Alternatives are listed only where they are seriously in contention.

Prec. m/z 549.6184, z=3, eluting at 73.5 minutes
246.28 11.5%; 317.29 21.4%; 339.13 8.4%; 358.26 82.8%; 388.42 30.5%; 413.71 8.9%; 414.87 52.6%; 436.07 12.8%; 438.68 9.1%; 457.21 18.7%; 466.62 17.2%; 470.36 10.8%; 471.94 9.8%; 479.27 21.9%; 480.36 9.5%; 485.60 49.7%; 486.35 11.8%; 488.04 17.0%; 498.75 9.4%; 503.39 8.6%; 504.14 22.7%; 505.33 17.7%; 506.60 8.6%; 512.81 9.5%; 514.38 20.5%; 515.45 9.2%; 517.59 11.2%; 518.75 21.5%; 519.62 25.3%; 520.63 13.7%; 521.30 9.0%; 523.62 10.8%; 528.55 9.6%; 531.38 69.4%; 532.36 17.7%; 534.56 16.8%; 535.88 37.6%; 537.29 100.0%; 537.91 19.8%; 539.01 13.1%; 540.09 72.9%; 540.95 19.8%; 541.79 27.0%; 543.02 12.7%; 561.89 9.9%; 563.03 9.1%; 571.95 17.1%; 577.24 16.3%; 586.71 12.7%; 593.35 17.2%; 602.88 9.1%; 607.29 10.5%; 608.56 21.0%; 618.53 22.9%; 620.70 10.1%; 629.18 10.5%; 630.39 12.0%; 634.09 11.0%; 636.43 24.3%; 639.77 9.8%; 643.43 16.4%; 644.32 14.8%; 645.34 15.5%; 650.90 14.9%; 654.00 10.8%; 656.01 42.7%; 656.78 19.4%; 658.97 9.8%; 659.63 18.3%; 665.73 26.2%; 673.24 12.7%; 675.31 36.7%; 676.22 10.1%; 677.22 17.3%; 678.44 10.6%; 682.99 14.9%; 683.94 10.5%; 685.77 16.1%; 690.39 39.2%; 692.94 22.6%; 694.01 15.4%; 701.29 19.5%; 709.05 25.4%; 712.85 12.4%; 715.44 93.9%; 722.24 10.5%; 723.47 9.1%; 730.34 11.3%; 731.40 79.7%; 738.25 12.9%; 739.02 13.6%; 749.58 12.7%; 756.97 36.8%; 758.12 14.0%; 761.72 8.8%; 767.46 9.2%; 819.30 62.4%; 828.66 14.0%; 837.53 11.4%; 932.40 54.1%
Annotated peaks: 246.28 (y2 +AR), 317.29 (y3 +A), 388.42 (y4 +A), 618.53 (y6 +VM), 715.44 (y7 +P), 358.26 (y7^2), 828.66 (y8 +L), 414.87 (y8^2), 535.88 (y10^2 +LE), 682.99 (y12^2 +MY), 731.40 (y13^2 +P), 577.24 (b5), 690.39 (b6 +L), 819.30 (b7 +E), 932.40 (b8 +L), 630.39 (b11^2 +PVM)
Best hit: ANPMYLELPVMAAAR
Confidence in the match: 0.99
Modifications: none | Chemical formula: C73H119N19O20S2 | Calculated monoisotopic mass: 1645.8320 Da | Precursor error: +0.8 ppm | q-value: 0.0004 | Neutral mass: 1645.833 Da | Order not shown by the fragments: A1-N2, M4-Y5, V10-M11, A14-R15

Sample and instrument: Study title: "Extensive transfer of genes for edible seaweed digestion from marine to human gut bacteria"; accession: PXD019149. Sample source (organism): Bacteroides thetaiotaomicron. Sample details: strain: 3731. The digestion used trypsin. Setup: LTQ Orbitrap Classic, CID. The fragment scans are low resolution (about ±0.5 m/z).